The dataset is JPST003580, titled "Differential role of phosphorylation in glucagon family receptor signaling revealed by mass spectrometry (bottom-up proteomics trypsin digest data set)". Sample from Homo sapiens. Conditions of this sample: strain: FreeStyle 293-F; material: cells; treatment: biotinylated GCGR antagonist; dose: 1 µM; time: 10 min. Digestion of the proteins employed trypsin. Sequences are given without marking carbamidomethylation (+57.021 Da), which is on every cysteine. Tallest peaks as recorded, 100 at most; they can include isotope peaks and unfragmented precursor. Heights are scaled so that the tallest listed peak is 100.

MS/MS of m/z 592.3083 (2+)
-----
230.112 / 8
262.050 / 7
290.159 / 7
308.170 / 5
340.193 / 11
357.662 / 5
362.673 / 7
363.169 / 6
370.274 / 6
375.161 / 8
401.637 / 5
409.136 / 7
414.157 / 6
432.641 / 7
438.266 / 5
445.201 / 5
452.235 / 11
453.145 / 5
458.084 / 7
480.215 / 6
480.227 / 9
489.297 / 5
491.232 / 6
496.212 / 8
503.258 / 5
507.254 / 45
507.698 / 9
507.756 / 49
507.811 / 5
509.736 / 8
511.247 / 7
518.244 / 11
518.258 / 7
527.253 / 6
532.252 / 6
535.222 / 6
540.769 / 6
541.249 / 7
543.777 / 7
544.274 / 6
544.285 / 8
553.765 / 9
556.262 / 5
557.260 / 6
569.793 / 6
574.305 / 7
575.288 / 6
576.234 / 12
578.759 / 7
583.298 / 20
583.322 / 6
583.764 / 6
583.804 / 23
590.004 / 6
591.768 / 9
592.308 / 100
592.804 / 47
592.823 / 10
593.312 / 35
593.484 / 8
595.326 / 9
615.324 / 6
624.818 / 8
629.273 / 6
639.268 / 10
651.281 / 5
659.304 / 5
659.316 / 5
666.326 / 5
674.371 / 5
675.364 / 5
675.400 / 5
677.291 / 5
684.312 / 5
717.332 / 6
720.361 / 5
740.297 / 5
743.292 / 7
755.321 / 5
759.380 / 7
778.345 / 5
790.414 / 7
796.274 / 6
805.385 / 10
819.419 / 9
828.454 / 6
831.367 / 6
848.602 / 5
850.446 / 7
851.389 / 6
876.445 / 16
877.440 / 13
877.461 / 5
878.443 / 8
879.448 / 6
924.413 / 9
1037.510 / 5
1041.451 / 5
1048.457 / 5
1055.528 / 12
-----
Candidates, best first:
#1 LGHGDNTTQLK, probability 99%
Calculated mass: 1182.5993 Da | Precursor mass error: +2.3 ppm | Bonds covered: 7 of 10 | Taxon: Homo sapiens | Observed mass: 1182.602 Da
Peak identities:
489.297 y4
819.419 y7
876.445 y8
507.254 y9++
308.170 b3
480.215 b5
924.413 b9
1037.510 b10
527.253 y10-NH3++
290.159 b3-H2O
677.291 b7-H2O
778.345 b8-H2O
583.298 parent-H2O++
583.804 parent-NH3++
592.308 parent++
445.201 internal NTTQ
507.756 y9++ M+1
592.804 parent++ M+1
877.440 y8 M+1
878.443 y8 M+2
879.448 y8 M+3